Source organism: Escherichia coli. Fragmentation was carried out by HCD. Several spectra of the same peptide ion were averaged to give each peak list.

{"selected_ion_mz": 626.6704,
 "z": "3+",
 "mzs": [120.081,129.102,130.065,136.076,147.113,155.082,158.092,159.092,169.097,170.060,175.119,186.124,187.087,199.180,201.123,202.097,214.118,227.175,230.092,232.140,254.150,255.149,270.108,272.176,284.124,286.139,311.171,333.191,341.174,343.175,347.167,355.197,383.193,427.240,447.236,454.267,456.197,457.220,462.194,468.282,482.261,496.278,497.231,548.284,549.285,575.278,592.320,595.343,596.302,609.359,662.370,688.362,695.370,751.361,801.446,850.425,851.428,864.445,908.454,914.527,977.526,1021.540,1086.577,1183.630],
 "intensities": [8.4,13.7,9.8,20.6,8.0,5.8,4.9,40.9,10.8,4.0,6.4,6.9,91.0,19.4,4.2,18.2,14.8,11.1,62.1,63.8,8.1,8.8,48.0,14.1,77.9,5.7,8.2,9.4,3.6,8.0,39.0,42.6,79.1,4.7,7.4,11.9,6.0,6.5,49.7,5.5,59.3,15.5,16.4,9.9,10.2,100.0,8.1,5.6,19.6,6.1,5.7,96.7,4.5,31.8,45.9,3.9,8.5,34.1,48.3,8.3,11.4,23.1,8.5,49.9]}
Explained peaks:
175.12: y1+ +R
232.14: y2+ +G
347.17: y3+ +D
462.19: y4+ +D
575.28: y5+ +L
688.36: y6+ +L
801.45: y7+ +L
914.53: y8+ +I
1086.58: y10+ +GD
1183.63: y11+ +P
592.32: y11++
214.12: b2+ +[Carbamyl]-GL
311.17: b3+ +P
497.23: b5+ +AD
596.30: b6+ +V
695.37: b7+ +V
158.09: y1-NH3+
186.12: a2+
254.15: internal-VPG
270.11: internal-PGD
284.12: internal-PAD
286.14: internal-ADV
383.19: internal-PADV
482.26: internal-PADVV
496.28: internal-PGDIL
609.36: internal-PGDILL
Proposed peptides:
1. [Carbamyl]-GLPADVVPGDILLLDDGR: 99%
Modified residues: carbamylation on the N-terminus
Formula: C82H136N22O28
Calculated mass: 1876.9894 Da
Backbone bonds with an ion: 14 of 17
Protein match: Pyruvate kinase II (pykA, P21599)
Protein positions: 116-133
Residues the ladder does not order: G1-L2, A4-D5, G9-D10